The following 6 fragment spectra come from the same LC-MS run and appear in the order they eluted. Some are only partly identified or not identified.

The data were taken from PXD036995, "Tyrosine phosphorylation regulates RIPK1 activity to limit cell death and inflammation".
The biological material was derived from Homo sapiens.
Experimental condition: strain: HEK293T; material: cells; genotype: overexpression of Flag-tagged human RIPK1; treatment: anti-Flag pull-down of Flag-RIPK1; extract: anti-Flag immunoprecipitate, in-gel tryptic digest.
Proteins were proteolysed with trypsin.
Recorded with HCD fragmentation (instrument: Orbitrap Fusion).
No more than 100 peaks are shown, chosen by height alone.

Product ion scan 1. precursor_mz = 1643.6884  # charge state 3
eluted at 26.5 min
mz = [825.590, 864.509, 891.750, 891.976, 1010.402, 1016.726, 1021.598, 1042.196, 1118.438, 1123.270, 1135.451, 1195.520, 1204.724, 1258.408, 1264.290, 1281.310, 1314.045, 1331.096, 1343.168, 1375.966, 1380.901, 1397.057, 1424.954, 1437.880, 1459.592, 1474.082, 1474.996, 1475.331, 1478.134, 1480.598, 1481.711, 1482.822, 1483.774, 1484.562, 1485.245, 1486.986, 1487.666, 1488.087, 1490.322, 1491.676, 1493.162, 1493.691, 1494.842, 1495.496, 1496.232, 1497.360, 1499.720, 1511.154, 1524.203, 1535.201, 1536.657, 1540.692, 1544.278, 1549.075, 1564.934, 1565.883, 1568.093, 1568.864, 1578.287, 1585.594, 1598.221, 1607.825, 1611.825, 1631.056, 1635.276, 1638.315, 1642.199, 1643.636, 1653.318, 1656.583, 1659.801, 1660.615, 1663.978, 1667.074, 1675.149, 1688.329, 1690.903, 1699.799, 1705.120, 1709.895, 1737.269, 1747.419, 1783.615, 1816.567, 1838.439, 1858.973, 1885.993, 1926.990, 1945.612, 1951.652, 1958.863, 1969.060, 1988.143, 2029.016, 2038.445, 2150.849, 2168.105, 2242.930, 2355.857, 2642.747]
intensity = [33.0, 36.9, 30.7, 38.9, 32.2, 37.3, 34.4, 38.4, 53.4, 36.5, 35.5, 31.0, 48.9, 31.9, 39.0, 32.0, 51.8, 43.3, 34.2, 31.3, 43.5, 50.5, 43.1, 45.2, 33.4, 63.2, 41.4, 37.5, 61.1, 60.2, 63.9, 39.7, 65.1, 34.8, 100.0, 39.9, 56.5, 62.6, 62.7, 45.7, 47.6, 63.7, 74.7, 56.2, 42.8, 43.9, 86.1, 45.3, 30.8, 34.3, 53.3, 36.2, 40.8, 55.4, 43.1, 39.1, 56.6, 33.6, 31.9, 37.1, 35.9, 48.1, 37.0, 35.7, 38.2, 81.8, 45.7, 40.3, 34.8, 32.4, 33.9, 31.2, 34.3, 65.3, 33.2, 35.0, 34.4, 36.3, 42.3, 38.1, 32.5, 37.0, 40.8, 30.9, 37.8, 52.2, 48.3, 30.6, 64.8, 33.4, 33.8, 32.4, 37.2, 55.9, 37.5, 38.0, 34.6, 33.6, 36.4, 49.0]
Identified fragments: none made
Proposed sequence: no confident match

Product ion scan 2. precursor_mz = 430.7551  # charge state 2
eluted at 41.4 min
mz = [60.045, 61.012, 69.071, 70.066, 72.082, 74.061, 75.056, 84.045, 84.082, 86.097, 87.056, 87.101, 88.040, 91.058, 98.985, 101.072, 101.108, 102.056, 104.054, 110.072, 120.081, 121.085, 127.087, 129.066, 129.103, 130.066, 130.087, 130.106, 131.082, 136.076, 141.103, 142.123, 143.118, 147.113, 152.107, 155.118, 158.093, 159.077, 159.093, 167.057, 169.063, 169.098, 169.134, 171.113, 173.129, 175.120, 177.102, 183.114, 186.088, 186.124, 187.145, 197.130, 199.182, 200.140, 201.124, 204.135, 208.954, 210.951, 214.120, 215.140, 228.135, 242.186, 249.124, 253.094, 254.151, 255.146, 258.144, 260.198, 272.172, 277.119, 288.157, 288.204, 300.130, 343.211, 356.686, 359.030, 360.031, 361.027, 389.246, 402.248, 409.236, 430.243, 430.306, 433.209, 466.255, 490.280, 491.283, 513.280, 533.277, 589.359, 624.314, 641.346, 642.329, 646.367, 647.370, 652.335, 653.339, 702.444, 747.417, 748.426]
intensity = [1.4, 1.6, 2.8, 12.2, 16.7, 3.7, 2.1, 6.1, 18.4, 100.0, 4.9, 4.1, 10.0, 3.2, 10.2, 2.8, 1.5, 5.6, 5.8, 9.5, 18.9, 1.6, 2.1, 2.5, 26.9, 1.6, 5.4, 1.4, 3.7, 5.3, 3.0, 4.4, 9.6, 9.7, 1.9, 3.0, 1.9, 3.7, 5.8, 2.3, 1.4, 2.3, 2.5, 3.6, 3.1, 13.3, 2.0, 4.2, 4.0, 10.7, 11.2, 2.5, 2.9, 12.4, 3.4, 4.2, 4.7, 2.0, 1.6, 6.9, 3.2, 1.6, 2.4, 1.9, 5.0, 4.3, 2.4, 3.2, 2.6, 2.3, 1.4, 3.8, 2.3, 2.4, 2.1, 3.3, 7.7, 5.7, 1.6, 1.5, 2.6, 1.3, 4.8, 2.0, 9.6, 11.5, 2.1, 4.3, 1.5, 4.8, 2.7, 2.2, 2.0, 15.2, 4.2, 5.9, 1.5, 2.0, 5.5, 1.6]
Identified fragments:
m/z 70.066: immonium P
m/z 72.082: immonium V
m/z 74.061: immonium T
m/z 86.097: immonium L/I
m/z 87.101: immonium L/I M+1
m/z 120.081: immonium F
m/z 121.085: immonium F M+1
m/z 131.082: internal-TG-CO
m/z 141.103: internal-AP-CO
m/z 158.093: y(1)-NH3
m/z 159.077: internal-TG
m/z 169.098: internal-AP
m/z 175.120: y(1)
m/z 187.145: a(2)
m/z 197.130: b(2)-H2O
m/z 215.140: b(2)
m/z 254.151: b(3)-H2O
m/z 255.146: y(2)-NH3
m/z 258.144: internal-TGV
m/z 272.172: y(2)
m/z 343.211: y(3)
m/z 490.280: y(4)
m/z 491.283: y(4) M+1
m/z 646.367: y(6)
m/z 647.370: y(6) M+1
m/z 747.417: y(7)
m/z 748.426: y(7) M+1
Proposed sequence: LTGVFAPR
Match confidence: probable, 90%
Bond coverage: 6 of 7

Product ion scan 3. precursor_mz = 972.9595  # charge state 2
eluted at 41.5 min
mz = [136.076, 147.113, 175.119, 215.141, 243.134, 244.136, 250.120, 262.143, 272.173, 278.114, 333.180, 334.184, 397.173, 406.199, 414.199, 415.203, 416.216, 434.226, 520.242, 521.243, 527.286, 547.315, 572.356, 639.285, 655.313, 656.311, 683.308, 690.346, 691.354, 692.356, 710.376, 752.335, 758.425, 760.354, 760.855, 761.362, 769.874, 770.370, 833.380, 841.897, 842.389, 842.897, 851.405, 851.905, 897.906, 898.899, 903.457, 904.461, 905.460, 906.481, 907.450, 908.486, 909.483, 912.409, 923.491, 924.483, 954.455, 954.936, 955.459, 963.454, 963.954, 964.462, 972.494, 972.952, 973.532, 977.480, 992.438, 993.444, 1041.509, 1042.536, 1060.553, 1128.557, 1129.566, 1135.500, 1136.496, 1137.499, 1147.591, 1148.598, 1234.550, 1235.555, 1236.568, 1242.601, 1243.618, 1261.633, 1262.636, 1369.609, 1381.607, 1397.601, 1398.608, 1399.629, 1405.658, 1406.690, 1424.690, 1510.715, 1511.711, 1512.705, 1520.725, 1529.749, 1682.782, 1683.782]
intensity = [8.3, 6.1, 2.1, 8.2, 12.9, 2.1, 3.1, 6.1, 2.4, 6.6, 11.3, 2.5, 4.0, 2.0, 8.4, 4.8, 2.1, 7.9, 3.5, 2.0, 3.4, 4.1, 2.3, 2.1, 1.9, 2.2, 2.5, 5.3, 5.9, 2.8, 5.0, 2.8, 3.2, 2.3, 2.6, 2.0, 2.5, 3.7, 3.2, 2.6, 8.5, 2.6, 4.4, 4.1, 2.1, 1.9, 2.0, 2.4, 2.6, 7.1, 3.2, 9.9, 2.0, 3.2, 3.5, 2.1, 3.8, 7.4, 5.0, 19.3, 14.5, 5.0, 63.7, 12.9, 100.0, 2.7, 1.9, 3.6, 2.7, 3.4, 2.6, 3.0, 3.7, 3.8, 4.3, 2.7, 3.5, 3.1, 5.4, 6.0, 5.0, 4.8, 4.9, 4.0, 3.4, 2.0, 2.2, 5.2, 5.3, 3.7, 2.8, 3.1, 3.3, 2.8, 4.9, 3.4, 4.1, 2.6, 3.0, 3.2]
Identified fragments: none made
Proposed sequence: unassigned

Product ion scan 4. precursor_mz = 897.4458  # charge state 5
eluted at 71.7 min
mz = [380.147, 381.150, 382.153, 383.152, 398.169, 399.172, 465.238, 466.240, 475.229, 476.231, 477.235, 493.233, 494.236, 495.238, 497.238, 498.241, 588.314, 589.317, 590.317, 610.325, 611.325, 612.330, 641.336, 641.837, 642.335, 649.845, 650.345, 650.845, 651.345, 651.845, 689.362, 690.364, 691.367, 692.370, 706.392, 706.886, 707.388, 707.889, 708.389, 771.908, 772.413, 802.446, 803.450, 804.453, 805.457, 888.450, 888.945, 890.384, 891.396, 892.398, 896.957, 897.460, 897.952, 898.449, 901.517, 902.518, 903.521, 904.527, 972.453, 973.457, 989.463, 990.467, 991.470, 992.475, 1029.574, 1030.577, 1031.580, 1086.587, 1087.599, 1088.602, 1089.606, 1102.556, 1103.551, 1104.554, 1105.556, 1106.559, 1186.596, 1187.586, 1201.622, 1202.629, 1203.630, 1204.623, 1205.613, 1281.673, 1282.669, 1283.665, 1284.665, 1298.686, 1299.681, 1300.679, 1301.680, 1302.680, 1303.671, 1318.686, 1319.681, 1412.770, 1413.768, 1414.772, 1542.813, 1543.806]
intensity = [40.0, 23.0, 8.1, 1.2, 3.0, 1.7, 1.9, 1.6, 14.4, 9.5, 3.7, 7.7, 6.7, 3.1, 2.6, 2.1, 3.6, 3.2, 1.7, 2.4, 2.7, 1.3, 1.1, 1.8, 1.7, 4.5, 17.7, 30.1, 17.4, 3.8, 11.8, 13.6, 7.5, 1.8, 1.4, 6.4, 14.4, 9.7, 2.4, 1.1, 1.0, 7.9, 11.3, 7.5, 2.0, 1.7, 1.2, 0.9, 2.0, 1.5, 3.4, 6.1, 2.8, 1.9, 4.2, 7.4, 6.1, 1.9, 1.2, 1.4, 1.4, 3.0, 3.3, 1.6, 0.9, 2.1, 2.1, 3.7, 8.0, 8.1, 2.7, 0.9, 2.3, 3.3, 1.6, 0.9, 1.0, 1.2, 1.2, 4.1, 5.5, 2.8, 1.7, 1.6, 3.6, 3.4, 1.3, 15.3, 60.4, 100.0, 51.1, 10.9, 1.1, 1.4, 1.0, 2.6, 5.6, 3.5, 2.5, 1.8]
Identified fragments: none made
Proposed sequence: no peptide assigned

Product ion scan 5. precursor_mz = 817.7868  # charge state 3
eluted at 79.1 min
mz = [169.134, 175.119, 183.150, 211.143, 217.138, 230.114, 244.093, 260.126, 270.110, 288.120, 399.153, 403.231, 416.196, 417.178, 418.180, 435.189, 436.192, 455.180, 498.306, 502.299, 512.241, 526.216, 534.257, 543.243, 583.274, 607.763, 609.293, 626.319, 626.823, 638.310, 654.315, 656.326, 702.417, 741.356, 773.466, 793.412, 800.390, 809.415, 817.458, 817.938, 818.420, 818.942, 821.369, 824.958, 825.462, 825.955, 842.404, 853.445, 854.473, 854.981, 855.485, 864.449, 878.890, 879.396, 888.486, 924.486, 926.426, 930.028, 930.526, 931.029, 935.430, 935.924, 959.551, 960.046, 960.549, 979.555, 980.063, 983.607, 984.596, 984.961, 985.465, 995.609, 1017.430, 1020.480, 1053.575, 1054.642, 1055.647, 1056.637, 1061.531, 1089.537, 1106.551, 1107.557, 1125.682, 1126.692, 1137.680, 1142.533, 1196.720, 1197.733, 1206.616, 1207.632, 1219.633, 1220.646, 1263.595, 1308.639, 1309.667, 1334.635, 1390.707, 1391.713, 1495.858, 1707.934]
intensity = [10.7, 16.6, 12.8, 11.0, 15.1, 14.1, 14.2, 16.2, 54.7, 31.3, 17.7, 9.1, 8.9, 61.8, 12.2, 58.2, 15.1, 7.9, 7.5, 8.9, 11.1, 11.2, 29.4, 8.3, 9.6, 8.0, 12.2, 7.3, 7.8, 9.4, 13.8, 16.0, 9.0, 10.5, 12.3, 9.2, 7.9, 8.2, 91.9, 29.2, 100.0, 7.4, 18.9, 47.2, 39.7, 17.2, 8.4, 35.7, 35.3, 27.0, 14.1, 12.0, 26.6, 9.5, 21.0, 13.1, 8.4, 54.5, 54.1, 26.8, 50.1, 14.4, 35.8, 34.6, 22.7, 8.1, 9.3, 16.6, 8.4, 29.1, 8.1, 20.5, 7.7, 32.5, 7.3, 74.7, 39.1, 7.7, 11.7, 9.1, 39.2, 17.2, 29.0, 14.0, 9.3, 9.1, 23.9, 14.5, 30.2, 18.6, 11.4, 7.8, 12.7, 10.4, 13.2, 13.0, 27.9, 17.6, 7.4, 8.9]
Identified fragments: none made
Proposed sequence: unassigned
A peptide near this m/z would explain some peaks: QDVEALWENM[Oxidation]AVIDC[Carbamidomethyl]FASDHAPHTLEEK, charge 4, m/z 818.63; its peaks: b(2) 244.093, b(5) 543.243, b(6) 656.326, b(7) 842.404, y(7) 853.445, y(9) 1061.531, y(11) 1263.595, y(12) 1334.635

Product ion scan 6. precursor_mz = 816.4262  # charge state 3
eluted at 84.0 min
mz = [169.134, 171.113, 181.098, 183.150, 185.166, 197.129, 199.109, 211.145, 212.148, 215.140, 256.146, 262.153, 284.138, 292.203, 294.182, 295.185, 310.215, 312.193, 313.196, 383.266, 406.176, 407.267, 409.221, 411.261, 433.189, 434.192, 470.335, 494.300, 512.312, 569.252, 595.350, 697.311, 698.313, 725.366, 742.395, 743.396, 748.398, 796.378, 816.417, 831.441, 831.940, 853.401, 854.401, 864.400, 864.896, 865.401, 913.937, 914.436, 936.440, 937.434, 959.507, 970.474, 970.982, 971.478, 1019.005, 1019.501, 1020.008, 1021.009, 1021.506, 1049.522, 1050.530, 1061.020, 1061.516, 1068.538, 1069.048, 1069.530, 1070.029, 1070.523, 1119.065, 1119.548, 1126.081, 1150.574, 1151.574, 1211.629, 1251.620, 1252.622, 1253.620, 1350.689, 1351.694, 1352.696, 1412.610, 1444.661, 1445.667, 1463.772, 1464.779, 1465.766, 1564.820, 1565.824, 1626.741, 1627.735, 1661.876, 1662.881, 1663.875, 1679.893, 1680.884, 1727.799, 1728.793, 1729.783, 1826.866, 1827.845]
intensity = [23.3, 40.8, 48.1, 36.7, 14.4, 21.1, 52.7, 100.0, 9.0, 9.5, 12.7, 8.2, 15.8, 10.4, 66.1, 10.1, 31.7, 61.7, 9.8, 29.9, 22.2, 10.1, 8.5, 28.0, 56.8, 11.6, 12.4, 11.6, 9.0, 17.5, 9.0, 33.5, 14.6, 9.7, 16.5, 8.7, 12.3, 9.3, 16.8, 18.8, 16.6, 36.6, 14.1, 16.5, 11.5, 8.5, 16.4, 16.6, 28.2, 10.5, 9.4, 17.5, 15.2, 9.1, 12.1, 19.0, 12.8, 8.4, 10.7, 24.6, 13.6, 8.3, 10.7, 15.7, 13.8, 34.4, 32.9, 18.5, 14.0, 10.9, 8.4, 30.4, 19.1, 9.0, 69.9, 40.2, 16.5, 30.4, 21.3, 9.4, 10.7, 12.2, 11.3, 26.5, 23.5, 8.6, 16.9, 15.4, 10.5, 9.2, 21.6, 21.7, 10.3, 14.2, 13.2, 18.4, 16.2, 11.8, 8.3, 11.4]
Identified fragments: none made
Proposed sequence: no peptide assigned